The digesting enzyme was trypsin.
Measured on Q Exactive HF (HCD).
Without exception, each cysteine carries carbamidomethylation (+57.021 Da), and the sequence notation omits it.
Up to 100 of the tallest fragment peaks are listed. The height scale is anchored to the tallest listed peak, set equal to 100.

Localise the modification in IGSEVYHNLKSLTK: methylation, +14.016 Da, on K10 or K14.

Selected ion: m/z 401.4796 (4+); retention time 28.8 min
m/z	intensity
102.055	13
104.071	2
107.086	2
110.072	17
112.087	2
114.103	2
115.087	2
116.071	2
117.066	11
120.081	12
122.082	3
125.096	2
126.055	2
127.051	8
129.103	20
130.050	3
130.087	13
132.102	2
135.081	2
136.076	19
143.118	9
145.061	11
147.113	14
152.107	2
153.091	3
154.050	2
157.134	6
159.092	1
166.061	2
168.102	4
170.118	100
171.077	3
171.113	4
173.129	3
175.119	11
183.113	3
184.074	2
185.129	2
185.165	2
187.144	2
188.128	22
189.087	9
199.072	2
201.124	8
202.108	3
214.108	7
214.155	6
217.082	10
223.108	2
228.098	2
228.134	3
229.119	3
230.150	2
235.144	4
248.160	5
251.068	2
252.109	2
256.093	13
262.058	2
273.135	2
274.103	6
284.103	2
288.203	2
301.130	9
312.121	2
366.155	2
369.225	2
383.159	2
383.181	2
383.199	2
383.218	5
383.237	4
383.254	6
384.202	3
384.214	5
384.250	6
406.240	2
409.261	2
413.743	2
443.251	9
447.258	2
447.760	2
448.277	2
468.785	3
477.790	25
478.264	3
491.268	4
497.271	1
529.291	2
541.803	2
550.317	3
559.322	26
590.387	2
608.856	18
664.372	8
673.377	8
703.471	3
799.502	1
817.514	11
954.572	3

The modified site is K10, giving IGSEVYHNLK[Methyl]SLTK. Agreement with y(1) at 147.113, y(2) at 248.160 and y(4) at 448.277 is found for K10 but not for K14.

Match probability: 0.90
Annotation: y(1) = 147.11 | y(2) = 248.16 | y(4) = 448.28 | y(5) = 590.39 | y(6) = 703.47 | y(7) = 817.51 | y(7)(2+) = 409.26 | y(8) = 954.57 | y(8)(2+) = 477.79 | y(9)(2+) = 559.32 | y(10)(2+) = 608.86 | y(10)(3+) = 406.24 | y(11)(2+) = 673.38 | y(12)(3+) = 478.26 | y(13)(3+) = 497.27 | b(2) = 171.11 | y(1)-H2O = 129.10 | y(1)-NH3 = 130.09 | y(2)-NH3(2+) = 116.07 | y(7)-H2O = 799.50 | y(8)-H2O(2+) = 468.79 | y(9)-H2O(2+) = 550.32 | y(11)-H2O(2+) = 664.37 | a(2) = 143.12 | a(3) = 230.15 | int. GSE-H2O = 256.09 | int. GSE = 274.10 | E immonium = 102.06 | H immonium = 110.07 | Y immonium = 136.08